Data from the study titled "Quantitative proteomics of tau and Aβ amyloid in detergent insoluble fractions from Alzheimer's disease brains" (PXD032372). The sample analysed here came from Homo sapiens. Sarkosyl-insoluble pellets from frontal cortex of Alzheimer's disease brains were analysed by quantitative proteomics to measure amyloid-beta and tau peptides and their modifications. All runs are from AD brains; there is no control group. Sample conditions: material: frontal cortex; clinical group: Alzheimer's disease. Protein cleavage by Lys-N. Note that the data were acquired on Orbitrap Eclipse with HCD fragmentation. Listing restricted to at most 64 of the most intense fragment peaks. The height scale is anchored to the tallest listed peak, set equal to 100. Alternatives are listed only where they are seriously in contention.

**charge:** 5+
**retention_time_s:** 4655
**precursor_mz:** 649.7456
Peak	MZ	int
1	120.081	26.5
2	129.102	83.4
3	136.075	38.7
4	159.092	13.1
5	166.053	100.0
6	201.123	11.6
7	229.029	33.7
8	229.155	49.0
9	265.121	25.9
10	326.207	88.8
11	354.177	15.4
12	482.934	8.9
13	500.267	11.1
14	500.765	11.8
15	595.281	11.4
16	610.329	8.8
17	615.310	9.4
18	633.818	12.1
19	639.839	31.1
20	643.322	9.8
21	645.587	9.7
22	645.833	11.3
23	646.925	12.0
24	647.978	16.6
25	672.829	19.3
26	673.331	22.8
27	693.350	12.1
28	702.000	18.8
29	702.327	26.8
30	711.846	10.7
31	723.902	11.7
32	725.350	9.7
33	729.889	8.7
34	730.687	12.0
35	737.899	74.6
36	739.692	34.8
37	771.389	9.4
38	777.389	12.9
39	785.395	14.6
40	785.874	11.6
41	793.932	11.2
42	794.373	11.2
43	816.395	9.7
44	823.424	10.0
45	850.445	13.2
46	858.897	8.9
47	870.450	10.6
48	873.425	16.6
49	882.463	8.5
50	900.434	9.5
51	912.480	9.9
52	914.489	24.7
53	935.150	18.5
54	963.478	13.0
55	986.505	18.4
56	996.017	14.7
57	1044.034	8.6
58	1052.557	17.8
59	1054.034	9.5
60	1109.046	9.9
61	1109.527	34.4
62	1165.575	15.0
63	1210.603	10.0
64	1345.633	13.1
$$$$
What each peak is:
| m/z | ion |
|---|---|
| 136.075 | immonium Y |
| 159.092 | immonium W |
| 229.155 | y2 |
| 326.207 | y3 |
| 354.177 | internal PQQ |
| 639.839 | b11 2+ |
| 737.899 | b13 2+ |
| 914.489 | b16 2+ |
| 996.017 | b17 2+ |
| 1052.557 | b18 2+ |
Call: KLLLHC(+57.02)EGRGNPVPQQYLWEKEGSVPPL
Assignment confidence: high
Next best: n/a
Mods: carbamidomethylation on C6 | Molecular formula: C147H230N40O41S | Calculated mass: 3243.6863 Da | Precursor error: +1.6 ppm | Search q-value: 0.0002 | Taxon: Homo sapiens | Order not shown by the fragments: K1-N11, P12-V13, P14-Q16, W19-V25, P27-L28